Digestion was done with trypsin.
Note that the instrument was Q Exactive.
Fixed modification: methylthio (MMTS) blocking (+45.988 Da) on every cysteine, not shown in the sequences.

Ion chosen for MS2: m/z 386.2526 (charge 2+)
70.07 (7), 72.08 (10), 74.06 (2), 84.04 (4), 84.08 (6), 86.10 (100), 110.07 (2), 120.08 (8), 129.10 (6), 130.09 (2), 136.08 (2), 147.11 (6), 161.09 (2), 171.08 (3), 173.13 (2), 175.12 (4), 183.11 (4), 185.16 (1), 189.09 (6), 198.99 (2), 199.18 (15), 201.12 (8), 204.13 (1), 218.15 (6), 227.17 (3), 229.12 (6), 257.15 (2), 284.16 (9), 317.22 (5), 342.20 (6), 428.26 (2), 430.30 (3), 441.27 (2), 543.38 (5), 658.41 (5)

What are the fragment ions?
72.08 = V immonium | 84.08 = K-17 immonium | 86.10 = L/I immonium | 129.10 = y1-18 | 130.09 = y1-17 | 147.11 = y1 | 199.18 = int IL-28 | 201.12 = a2 | 218.15 = y2 | 227.17 = int IL | 229.12 = b2 | 317.22 = y3 | 342.20 = b3 | 430.30 = y4 | 441.27 = int DILV | 543.38 = y5 | 658.41 = y6

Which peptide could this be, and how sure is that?
LDILVAK (0.99)

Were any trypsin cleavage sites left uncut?
No site was missed.

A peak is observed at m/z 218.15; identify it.
The ion y2 gives the peak at m/z 218.15; it corresponds to the last 2 residues (AK), charge 1+.

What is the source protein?
Structural maintenance of chromosomes protein 4 (SMC4, Q12267), residues 988 to 994.

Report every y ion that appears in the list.
y1, y2, y3, y4, y5 and y6.